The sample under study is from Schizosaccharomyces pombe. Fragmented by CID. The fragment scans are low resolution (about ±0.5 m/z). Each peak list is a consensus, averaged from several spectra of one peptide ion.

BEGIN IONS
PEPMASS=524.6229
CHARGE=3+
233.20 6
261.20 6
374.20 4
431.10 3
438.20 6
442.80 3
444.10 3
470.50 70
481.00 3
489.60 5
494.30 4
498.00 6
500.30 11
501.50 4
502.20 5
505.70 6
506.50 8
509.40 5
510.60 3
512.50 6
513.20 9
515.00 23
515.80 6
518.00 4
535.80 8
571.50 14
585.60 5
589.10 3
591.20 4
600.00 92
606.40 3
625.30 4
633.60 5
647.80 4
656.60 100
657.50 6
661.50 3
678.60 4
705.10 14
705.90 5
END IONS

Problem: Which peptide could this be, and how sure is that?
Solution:
  YPLGAAPLRPSQSSK, probability 0.99

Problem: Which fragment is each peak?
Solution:
233.20,a2
261.20,b2
374.20,b3
470.50,b9++ or y14+++
500.30,y9++
502.20,b5
535.80,y10++
571.50,y11++
600.00,y12++
656.60,y13++
705.10,y14++

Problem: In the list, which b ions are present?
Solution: b2, b3 and b5.

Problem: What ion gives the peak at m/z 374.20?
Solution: Ion: b3. m/z: 374.20. Corresponds to the first 3 residues (YPL), charge 1+.